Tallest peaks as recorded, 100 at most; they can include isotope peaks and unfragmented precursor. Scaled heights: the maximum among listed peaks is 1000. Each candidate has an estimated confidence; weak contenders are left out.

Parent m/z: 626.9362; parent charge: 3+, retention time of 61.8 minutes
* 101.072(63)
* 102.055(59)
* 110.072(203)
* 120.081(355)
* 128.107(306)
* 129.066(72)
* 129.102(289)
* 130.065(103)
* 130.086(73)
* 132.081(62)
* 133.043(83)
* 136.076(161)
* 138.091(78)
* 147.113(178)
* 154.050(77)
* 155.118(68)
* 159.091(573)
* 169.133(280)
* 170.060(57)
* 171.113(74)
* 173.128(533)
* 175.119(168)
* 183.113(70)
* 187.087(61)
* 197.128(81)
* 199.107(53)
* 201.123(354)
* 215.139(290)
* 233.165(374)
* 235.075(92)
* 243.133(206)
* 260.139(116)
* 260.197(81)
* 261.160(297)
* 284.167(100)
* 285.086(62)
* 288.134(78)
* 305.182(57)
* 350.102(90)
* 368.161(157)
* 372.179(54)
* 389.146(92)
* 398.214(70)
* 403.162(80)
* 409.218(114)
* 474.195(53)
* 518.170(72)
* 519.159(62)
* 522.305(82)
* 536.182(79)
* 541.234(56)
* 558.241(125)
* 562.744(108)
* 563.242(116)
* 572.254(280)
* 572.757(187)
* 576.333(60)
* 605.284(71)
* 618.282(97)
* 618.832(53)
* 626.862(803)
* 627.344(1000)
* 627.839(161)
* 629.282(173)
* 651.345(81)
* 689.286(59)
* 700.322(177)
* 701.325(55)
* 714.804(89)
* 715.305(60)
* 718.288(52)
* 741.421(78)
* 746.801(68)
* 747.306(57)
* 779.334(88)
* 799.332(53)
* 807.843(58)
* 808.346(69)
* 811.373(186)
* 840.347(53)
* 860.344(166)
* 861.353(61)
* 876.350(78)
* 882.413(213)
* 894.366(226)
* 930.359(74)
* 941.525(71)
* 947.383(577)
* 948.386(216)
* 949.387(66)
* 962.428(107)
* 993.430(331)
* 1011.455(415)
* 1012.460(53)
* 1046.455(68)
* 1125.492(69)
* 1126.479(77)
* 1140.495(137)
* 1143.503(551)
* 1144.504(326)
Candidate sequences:
#1 VTWDSM[+15.9949]PVSC[+57.0215]AAC[+57.0215]NHK (confident, 99%)
Modified residues: oxidation on M6, carbamidomethylation on C10 and carbamidomethylation on C13; Calculated mass: 1877.7859 Da; Error: +0.5 ppm; Matched intensity: 41%; Cleavages seen: 12 of 15; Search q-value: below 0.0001; Source protein: B-cell receptor CD22 (Cd22, P35329); Residues: 496-511; Taxon: Mus musculus; Measured neutral mass: 1877.787 Da; Order taken from the database: V1-T2, S5-M6, N14-H15
Peaks accounted for: 110.072 immonium H; 129.102 y1-H2O; 130.086 y1-NH3; 133.043 immonium C(cam); 147.113 y1; 159.091 immonium W; 173.128 a2; 183.113 b2-H2O; 201.123 b2; 350.102 int. DSM[+15.9949]; 389.146 int. WDS; 398.214 y3; 403.162 int. TWD; 474.195 y8²⁺; 536.182 int. WDSM[+15.9949]; 558.241 y4; 572.254 y10²⁺; 572.757 y10²⁺ iso1; 629.282 y5; 689.286 y12²⁺; 700.322 y6; 701.325 y6 iso1; 714.804 y13-CH4SO²⁺; 715.305 y13-CH4SO²⁺ iso1; 718.288 b6-H2O; 746.801 y13²⁺; 747.306 y13²⁺ iso1; 860.344 y7; 861.353 y7 iso1; 930.359 y8-NH3; 947.383 y8; 948.386 y8 iso1; 949.387 y8 iso2; 1046.455 y9; 1125.492 y10-H2O; 1126.479 y10-NH3; 1143.503 y10; 1144.504 y10 iso1
Probable co-eluting peptide: IEEAC[+57.0215]EIYAR/2 at m/z 627.29, with 175.119 y1; 243.133 b2; 372.179 b3; 409.218 y3; 522.305 y4; 651.345 y5; 811.373 y6; 882.413 y7; 1011.455 y8; 1140.495 y9

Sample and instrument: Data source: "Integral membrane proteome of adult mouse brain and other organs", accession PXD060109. Derived from Mus musculus. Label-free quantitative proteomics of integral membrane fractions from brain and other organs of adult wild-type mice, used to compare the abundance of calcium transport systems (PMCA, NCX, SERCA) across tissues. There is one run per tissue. The sample: genotype: wild type; material: spleen; extract: integral membrane fraction (carbonate-extracted); time: adult. Proteolytic enzyme: trypsin.